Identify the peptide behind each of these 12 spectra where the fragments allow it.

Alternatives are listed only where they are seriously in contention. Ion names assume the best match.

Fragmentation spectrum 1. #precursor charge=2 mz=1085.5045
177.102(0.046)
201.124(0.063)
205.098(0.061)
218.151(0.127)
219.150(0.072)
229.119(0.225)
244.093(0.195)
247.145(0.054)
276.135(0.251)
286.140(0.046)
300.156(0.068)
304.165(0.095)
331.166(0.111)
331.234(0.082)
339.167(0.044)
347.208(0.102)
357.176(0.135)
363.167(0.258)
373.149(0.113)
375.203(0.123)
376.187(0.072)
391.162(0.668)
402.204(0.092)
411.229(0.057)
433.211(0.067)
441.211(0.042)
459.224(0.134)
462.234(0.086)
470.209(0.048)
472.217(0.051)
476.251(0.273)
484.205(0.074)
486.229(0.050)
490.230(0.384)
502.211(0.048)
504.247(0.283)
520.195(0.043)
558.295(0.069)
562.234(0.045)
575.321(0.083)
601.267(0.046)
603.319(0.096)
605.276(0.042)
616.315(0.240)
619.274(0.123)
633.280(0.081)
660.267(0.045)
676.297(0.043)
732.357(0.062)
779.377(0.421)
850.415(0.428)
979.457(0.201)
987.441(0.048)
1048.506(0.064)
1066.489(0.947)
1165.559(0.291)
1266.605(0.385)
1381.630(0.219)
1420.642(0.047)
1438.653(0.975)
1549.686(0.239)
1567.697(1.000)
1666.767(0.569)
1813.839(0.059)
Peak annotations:
  177.102 internal-GF-CO
  201.124 a(2)
  205.098 internal-GF
  218.151 y(2)
  219.150 internal-FV-CO
  229.119 b(2)
  244.093 internal-DAG
  247.145 internal-FV
  276.135 internal-AGF
  286.140 internal-VEG
  300.156 b(3)
  304.165 internal-GFV
  331.234 y(3)
  339.167 b(4)-H2O
  357.176 b(4)
  375.203 internal-AGFV
  376.187 internal-FVE
  391.162 internal-DAGF
  433.211 internal-GFVE
  476.251 a(5)
  504.247 b(5)
  575.321 a(6)
  603.319 b(6)
  616.315 y(6)
  732.357 b(7)
  779.377 y(7)
  850.415 y(8)
  979.457 y(9)
  987.441 b(10)-H2O
  1066.489 y(10)
  1165.559 y(11)
  1266.605 y(12)
  1381.630 y(13)
  1420.642 y(14)-H2O
  1438.653 y(14)
  1549.686 y(15)-H2O
  1567.697 y(15)
  1666.767 y(16)
  1813.839 y(17)
Call: IDAGFVEGDTVSEAYD(-h2o)GMIAK
How sure: strong

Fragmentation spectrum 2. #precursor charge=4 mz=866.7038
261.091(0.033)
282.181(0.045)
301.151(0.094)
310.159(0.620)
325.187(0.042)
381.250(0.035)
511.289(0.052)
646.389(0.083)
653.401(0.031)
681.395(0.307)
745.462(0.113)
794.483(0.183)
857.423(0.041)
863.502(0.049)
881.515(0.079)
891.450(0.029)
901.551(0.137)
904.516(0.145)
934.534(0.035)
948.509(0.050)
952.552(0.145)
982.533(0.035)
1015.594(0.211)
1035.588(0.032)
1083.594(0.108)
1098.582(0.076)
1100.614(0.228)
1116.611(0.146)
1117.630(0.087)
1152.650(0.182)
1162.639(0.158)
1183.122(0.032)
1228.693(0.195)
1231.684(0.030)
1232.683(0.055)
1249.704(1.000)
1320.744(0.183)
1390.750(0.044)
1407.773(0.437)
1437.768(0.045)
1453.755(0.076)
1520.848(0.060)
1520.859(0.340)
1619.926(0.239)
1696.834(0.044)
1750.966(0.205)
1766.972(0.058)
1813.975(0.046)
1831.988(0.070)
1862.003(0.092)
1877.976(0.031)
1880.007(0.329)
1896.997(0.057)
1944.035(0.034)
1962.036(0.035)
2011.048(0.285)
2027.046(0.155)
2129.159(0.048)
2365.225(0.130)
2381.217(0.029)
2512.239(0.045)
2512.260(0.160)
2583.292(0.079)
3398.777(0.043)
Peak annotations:
  261.091 internal-EM
  282.181 internal-PLA
  301.151 b(3)
  381.250 internal-PLAV
  511.289 b(5)
  646.389 y(6)
  653.401 a(7)
  681.395 b(7)
  745.462 y(7)
  794.483 b(8)
  857.423 b(14)++
  863.502 b(9)-H2O
  881.515 b(9)
  901.551 y(9)
  934.534 b(10)-H2O
  952.552 b(10)
  1015.594 y(10)
  1083.594 b(11)
  1152.650 y(11)
  1231.684 y(12)-H2O
  1232.683 y(12)-NH3
  1249.704 y(12)
  1320.744 y(13)
  1390.750 y(14)-NH3
  1407.773 y(14)
  1437.768 b(12)
  1520.859 y(15)
  1619.926 y(16)
  1750.966 y(17)
  1862.003 y(18)-H2O
  1880.007 y(18)
  2027.046 y(19)
  2381.217 y(20)
  2512.260 y(21)
  2583.292 y(22)
Call: KGDPLAVLSAMK(bio)M(ox)EMVISAPHNGVVSTLAVR
How sure: weak
Runners-up: KGDPLAVLSAM(ox)K(bio)MEMVISAPHNGVVSTLAVR - very weak; KGDPLAVLSAMK(bio)MEM(ox)VISAPHNGVVSTLAVR - very weak

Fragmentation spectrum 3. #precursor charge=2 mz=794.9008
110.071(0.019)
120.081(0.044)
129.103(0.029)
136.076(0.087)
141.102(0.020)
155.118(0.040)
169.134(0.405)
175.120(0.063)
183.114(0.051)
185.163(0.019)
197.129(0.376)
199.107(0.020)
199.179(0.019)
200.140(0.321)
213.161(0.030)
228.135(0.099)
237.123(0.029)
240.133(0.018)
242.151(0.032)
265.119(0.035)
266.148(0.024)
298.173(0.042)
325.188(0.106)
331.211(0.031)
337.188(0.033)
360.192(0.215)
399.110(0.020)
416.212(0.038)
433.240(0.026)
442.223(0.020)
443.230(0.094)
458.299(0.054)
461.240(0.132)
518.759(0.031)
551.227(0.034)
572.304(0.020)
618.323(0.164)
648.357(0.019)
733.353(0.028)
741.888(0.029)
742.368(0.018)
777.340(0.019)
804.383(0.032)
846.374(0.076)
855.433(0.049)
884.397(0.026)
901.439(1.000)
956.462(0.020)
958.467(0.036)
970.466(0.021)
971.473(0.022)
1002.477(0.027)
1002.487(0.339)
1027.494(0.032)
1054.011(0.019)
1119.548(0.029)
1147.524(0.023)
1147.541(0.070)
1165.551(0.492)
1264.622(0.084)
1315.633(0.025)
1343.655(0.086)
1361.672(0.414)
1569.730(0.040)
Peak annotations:
  136.076 immonium Y
  169.134 internal-PV-CO
  175.120 y(1)
  197.129 internal-PV
  199.107 internal-TP
  200.140 a(2)
  228.135 b(2)
  237.123 internal-YT-CO
  242.151 internal-AVA
  265.119 internal-YT
  325.188 b(3)
  360.192 internal-PVY
  442.223 y(9)-H2O++
  443.230 y(4)-NH3
  461.240 internal-PVYT
  618.323 y(6)
  733.353 y(7)
  804.383 y(8)
  901.439 y(9)
  1002.487 y(10)
  1147.541 y(11)-H2O
  1165.551 y(11)
  1264.622 y(12)
  1343.655 y(13)-H2O
  1361.672 y(13)
Call: NLPVYTPADSAVAS(fo)R
How sure: weak
Runners-up: NLPVYTPADS(fo)AVASR - very weak

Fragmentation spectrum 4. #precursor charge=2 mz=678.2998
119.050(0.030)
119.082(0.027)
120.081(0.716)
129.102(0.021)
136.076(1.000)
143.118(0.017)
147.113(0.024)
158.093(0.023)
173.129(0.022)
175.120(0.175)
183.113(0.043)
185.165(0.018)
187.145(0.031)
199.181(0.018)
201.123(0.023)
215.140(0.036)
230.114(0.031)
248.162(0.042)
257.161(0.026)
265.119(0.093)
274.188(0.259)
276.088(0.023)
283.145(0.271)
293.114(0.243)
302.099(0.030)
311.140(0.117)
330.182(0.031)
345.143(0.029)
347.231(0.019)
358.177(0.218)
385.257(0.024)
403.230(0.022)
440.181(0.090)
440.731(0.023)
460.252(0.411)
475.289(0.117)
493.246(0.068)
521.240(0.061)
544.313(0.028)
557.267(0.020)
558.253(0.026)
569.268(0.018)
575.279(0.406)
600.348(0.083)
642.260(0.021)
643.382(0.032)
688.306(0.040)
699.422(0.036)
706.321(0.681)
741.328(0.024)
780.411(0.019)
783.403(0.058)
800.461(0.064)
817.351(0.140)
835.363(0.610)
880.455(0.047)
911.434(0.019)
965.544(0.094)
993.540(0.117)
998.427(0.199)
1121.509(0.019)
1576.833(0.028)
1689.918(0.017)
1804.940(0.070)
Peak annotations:
  120.081 immonium F
  136.076 immonium Y
  158.093 y(1)-NH3
  175.120 y(1)
  201.123 a(2)
  257.161 y(2)-NH3
  265.119 internal-YE-CO
  274.188 y(2)
  283.145 internal-FY-CO
  293.114 internal-YE
  311.140 internal-FY
  358.177 b(3)-H2O
  403.230 y(3)
  440.181 internal-FYE
  460.252 y(4)
  521.240 b(4)-H2O
  557.267 y(5)
  688.306 y(6)
  817.351 y(7)
Call: EVFYEMN(-nh3)GEVR
How sure: moderate

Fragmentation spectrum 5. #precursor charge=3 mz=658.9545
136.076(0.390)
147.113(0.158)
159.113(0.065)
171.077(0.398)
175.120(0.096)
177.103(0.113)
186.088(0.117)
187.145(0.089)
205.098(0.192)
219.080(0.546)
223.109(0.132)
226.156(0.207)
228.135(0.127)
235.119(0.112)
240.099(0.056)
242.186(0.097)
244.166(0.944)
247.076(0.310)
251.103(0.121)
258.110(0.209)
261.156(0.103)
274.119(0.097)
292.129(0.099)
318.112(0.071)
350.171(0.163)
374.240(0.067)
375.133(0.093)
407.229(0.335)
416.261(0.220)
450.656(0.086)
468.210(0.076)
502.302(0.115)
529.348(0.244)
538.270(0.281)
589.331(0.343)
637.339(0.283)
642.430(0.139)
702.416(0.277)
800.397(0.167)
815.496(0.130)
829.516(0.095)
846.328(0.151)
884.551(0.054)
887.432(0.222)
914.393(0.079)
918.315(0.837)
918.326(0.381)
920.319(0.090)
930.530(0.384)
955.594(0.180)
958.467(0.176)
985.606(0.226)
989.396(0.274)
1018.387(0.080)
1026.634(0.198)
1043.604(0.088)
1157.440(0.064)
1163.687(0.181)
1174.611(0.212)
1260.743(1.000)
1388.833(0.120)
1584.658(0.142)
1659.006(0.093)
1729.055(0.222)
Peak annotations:
  136.076 immonium Y
  147.113 y(1)
  177.103 a(2)
  205.098 b(2)
  226.156 y(2)-H2O
  244.166 y(2)
  274.119 b(3)-H2O
  292.129 b(3)
  350.171 internal-SYV
  375.133 internal-C(cam)DV
  407.229 y(3)
  538.270 y(4)
  637.339 y(5)
  800.397 y(6)
  887.432 y(7)
  914.393 y(16)++
  918.326 b(8)
  958.467 y(8)
  1157.440 b(11)-H2O
  1584.658 y(13)
Call: FGSVTEC(cam)DVASYVMYPK with a sodium ion in place of a proton (+21.982 Da) (unlocalised)
How sure: strong

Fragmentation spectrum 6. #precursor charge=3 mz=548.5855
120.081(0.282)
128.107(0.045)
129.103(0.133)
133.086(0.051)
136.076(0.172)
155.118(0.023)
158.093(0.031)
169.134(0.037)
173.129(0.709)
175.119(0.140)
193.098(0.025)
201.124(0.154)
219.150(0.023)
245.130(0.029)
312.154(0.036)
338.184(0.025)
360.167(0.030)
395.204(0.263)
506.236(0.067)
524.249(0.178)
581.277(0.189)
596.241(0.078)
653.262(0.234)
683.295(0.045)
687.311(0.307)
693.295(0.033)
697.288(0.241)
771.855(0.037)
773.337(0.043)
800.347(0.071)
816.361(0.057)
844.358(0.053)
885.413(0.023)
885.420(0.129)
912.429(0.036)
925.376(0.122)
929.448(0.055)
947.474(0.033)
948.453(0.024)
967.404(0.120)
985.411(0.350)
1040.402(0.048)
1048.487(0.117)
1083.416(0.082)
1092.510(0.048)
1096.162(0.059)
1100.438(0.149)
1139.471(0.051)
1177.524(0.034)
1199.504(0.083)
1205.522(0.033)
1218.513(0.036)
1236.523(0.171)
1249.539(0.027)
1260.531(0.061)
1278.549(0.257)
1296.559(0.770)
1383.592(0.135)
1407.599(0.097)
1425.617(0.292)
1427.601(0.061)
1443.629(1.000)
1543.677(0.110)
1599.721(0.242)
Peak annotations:
  120.081 immonium F
  136.076 immonium Y
  158.093 y(1)-NH3
  173.129 a(2)
  175.119 y(1)
  201.124 b(2)
  245.130 internal-FP
  338.184 y(2)
  395.204 y(3)
  506.236 y(4)-H2O
  524.249 y(4)
  687.311 y(5)
  697.288 b(6)
  771.855 y(12)++
  816.361 a(7)
  844.358 b(7)
  929.448 y(7)-H2O
  1083.416 y(8)-NH3
  1100.438 y(8)
  1199.504 y(9)
  1249.539 b(10)
  1278.549 y(10)-H2O
  1296.559 y(10)
  1425.617 y(11)-H2O
  1443.629 y(11)
Call: TVFPVDFIYEGYR with a calcium ion in place of two protons (+37.947 Da); the site is not settled
How sure: strong

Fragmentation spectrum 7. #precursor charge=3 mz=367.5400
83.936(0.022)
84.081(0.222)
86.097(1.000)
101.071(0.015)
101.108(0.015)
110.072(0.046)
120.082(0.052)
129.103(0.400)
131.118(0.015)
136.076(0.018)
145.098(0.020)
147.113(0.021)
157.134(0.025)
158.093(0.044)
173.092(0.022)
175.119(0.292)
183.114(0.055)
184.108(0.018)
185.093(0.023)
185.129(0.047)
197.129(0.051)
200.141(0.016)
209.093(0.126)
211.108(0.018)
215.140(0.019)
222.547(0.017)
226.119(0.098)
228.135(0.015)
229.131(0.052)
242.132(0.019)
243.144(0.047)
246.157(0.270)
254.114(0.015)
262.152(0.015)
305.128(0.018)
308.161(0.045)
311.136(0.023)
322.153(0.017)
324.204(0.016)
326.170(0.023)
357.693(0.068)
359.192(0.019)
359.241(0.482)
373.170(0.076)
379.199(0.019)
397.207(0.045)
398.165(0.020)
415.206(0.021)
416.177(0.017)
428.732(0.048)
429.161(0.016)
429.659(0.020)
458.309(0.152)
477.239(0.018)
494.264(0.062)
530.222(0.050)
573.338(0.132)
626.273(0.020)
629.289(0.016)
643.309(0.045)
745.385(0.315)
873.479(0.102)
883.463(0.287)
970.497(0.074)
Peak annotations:
  84.081 immonium K-NH3
  86.097 immonium L/I
  101.108 immonium K
  157.134 internal-LA-CO
  158.093 y(1)-NH3
  175.119 y(1)
  185.129 internal-LA
  200.141 a(2)
  211.108 b(2)-NH3
  228.135 b(2)
  229.131 y(2)-NH3
  243.144 internal-NK
  246.157 y(2)
  322.153 b(5)++
  359.241 y(3)
  416.177 internal-KD(cam)D
  428.732 y(7)-NH3++
  458.309 y(4)
  494.264 y(8)++
  530.222 internal-NKD(cam)D
  573.338 y(5)
  626.273 b(5)-NH3
  643.309 b(5)
  745.385 y(6)
  873.479 y(7)
  970.497 y(8)-NH3
Call: LNKD(cam)DVLAR
How sure: moderate

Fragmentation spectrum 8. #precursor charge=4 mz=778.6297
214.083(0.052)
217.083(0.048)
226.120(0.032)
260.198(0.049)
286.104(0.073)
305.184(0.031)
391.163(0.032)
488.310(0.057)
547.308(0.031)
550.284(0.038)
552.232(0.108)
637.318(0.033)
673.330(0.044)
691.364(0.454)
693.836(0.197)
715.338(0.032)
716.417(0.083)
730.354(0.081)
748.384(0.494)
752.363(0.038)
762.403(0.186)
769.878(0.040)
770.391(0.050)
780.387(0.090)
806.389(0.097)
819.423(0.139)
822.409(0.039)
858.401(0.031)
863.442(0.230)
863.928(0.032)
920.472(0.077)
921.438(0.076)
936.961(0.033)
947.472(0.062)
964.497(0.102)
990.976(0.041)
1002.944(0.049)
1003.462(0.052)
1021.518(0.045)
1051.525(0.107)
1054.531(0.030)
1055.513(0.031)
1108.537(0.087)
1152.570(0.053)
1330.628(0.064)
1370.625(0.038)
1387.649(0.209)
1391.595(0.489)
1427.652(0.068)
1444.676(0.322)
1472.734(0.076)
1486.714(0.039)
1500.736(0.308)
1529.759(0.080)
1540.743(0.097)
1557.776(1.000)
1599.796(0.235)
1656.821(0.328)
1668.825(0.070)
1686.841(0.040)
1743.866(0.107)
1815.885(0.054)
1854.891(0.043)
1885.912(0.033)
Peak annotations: nothing assigned
Call: none found

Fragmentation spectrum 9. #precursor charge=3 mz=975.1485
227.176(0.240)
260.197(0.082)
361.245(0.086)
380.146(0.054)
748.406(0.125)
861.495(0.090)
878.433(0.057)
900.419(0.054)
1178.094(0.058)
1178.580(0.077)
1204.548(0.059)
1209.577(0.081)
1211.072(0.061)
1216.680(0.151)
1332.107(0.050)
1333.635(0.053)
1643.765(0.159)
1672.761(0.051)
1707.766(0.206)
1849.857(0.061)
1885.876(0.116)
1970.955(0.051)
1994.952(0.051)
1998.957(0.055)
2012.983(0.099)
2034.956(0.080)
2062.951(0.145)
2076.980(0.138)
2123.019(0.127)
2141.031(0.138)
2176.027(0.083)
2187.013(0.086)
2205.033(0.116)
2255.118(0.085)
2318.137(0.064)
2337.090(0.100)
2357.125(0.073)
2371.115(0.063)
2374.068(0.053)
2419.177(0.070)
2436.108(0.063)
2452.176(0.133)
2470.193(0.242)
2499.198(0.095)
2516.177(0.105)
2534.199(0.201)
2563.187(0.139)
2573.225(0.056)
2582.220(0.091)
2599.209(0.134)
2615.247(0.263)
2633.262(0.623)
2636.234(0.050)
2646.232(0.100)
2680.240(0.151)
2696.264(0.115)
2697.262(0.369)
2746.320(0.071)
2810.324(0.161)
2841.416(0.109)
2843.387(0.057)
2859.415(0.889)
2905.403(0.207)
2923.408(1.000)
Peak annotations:
  227.176 b(2)
  260.197 y(2)
  361.245 y(3)
  380.146 internal-YDT
  748.406 y(6)
  861.495 y(7)
  1216.680 y(10)
  1643.765 b(14)-CH4SO
  1707.766 b(14)
  1849.857 y(15)
  1885.876 b(16)-CH4SO
  1998.957 b(17)-CH4SO
  2012.983 y(17)-CH4SO
  2034.956 a(17)
  2062.951 b(17)
  2076.980 y(17)
  2141.031 y(18)-CH4SO
  2176.027 b(18)
  2187.013 y(18)-H2O
  2205.033 y(18)
  2318.137 y(19)
  2419.177 y(20)
  2470.193 y(21)-CH4SO
  2499.198 b(21)-CH4SO
  2516.177 y(21)-H2O
  2534.199 y(21)
  2563.187 b(21)
  2633.262 y(22)-CH4SO
  2646.232 b(22)-H2O
  2680.240 y(22)-NH3
  2697.262 y(22)
  2810.324 y(23)
Call: LLYDTLQNILM(ox)GYDNQIIMQQTLK, carrying a potassium ion in place of a proton (+37.956 Da) at an undetermined site
How sure: strong

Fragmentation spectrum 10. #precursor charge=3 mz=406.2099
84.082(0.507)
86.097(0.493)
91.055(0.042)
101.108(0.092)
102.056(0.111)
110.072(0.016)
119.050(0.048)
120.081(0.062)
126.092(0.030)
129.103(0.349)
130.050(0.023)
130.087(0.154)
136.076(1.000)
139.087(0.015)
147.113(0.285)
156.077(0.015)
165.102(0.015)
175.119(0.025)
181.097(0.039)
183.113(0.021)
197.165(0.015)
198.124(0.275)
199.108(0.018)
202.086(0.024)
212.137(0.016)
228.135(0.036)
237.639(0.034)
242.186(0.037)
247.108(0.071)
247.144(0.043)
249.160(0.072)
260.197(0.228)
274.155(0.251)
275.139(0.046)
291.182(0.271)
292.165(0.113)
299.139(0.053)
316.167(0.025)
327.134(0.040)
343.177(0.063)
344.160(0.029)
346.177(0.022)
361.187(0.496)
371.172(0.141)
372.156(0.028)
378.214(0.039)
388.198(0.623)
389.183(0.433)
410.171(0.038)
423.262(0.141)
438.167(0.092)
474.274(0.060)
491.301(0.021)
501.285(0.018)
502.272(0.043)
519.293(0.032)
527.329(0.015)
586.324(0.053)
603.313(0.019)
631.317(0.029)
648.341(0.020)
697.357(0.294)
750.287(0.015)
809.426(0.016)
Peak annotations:
  84.082 immonium K-NH3
  86.097 immonium L/I
  101.108 a(1)
  102.056 immonium E
  129.103 y(1)-H2O
  130.087 y(1)-NH3
  136.076 immonium Y
  147.113 y(1)
  212.137 y(3)++
  242.186 y(2)-H2O
  260.197 y(2)
  274.155 b(2)-H2O
  275.139 b(2)-NH3
  292.165 b(2)
  299.139 internal-YY-CO
  327.134 internal-YY
  361.187 a(3)
  371.172 b(3)-H2O
  372.156 b(3)-NH3
  389.183 b(3)
  423.262 y(3)
  474.274 a(4)
  502.272 b(4)
  586.324 y(4)
  697.357 y(5)-H2O
Call: KYN(-nh3)LEYYLK
How sure: moderate

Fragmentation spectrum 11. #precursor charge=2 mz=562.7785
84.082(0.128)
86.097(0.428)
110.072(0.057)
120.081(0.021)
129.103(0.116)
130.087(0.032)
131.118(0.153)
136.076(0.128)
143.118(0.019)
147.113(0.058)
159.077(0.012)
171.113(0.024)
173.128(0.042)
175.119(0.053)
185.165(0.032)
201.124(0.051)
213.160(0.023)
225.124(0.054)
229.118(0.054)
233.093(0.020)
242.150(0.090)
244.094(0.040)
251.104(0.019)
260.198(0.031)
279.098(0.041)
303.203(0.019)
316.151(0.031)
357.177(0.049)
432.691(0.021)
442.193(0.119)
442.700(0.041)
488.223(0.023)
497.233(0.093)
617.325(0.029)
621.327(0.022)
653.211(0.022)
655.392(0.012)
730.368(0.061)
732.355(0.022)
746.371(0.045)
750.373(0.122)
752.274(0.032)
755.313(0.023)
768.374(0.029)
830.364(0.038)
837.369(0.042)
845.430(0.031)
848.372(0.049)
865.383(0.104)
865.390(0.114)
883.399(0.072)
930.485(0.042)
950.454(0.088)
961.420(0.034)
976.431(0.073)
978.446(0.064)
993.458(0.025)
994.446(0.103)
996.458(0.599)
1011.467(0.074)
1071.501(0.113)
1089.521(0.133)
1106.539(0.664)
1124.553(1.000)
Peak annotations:
  84.082 immonium K-NH3
  86.097 immonium L/I
  129.103 y(1)-H2O
  130.087 y(1)-NH3
  147.113 y(1)
  225.124 b(2)-NH3
  242.150 b(2)
  260.198 y(2)
  357.177 b(3)
  497.233 y(8)-H2O++
  621.327 y(5)-H2O
  653.211 b(5)
  750.373 y(6)-H2O
  752.274 b(6)
  768.374 y(6)
  865.390 y(7)-H2O
  883.399 y(7)
  950.454 a(8)
  961.420 b(8)-NH3
  978.446 b(8)
  993.458 y(8)-H2O
  994.446 y(8)-NH3
  1011.467 y(8)
  1124.553 precursor
Call: LQDEEVILK plus a calcium ion in place of two protons (+37.947 Da), site not determined
How sure: strong

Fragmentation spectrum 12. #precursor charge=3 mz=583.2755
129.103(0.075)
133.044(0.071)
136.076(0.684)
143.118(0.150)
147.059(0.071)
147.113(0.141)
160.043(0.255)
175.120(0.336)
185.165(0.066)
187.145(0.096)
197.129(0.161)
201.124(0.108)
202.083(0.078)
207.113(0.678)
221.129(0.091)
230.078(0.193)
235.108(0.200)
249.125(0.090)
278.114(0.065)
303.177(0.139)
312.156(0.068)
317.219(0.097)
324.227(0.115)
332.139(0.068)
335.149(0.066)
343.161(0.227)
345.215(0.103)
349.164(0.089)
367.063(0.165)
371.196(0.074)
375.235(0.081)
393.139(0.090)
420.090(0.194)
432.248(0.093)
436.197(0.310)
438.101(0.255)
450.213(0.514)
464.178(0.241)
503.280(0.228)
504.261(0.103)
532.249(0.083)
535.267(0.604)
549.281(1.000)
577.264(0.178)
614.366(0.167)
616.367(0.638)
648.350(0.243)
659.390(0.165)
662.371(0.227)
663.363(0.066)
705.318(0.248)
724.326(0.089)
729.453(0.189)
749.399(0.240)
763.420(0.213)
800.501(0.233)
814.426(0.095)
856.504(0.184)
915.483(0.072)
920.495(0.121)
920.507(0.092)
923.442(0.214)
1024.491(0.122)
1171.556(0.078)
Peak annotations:
  133.044 immonium C(cam)
  136.076 immonium Y
  175.120 y(1)
  201.124 internal-VT
  202.083 internal-ND-CO
  207.113 a(2)
  221.129 internal-FT-CO
  230.078 internal-ND
  235.108 b(2)
  249.125 internal-FT
  278.114 internal-YN
  332.139 y(2)-NH3
  343.161 internal-NDI
  349.164 y(2)
  393.139 internal-YND
  450.213 y(3)
  464.178 b(4)
  532.249 y(4)-NH3
  549.281 y(4)
  577.264 b(5)
  662.371 y(5)
  724.326 b(6)
  763.420 y(6)
  923.442 y(7)
  1024.491 y(8)
  1171.556 y(9)
Call: AYNDIFTC(cam)TLVTC(pam)R
How sure: strong

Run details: Sample origin: Sordaria macrospora. Enzyme: trypsin. The mass spectrometer was Q Exactive HF. Multiply charged fragments may be listed at their singly charged m/z, since the data were charge-deconvoluted.